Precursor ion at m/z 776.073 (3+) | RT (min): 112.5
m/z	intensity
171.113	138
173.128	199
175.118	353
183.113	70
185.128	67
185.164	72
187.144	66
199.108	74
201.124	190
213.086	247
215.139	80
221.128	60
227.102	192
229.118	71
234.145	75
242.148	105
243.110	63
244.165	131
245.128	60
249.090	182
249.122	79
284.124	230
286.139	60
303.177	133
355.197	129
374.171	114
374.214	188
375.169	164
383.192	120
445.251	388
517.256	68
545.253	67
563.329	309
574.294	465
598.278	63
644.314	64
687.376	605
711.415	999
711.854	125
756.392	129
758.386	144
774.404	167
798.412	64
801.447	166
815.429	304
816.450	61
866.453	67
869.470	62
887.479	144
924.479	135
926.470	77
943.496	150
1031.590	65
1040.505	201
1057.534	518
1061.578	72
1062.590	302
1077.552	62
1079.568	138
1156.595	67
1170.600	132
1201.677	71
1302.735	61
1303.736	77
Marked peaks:
175.118	y1
303.177	y2
374.214	y3
445.251	y4
574.294	y5
687.376	y6
815.429	y7
943.496	y8
1057.534	y9
1156.595	y10
201.124	b2
774.404	b9
887.479	b10
1170.600	b13
798.412	y7-NH3
926.470	y8-NH3
1040.505	y9-NH3
711.854	y13-NH3++
183.113	b2-H2O
756.392	b9-H2O
869.470	b10-H2O
173.128	a2
171.113	internal-GL
185.128	internal-AL
187.144	internal-LT-CO
213.086	internal-PD
215.139	internal-LT
242.148	internal-QL
243.110	internal-NQ
284.124	internal-PDA
286.139	internal-DAV
383.192	internal-PDAV
Call: LSSGLTSGALPDAVNQQLEAAQR, 0.99
PTMs: none; Formula: C97H164N30O36; Intensity explained: 57%; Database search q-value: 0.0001; Protein match: Dystonin (Dst, Q91ZU6); Position in protein: 4690-4712; Observed mass: 2325.197 Da

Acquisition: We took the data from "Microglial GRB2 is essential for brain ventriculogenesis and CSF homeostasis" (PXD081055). Taxon: Mus musculus. The sample: material: whole brain; genotype: wild type (Grb2 fl/fl control). The protein sample was treated with trypsin for digestion. Data were collected with HCD fragmentation on Q Exactive Plus.